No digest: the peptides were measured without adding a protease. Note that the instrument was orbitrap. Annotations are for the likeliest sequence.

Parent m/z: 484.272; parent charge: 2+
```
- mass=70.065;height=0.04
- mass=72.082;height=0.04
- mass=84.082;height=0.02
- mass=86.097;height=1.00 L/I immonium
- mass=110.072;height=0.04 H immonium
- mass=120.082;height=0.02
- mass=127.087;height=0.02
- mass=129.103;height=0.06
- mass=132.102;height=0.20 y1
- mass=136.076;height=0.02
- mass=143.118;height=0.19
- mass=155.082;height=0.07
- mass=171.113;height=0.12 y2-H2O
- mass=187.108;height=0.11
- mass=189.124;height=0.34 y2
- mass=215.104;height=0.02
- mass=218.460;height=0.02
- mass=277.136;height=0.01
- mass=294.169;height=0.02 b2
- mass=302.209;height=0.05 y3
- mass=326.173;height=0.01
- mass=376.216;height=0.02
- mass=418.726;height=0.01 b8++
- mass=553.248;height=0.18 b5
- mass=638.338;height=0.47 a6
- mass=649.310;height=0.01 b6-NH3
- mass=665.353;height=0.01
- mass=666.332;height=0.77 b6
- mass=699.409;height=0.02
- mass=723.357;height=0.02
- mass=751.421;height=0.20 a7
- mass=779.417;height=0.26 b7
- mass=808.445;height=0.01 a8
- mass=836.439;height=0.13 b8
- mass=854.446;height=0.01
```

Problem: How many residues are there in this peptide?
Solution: Residues: 9.

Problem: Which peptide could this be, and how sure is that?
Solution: HRDSGILGL (99%)

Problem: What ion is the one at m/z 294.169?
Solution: m/z 294.169 is b2: the first 2 residues (HR), charge 1+.

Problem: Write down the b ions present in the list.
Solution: b2, b5, b6, b7 and b8.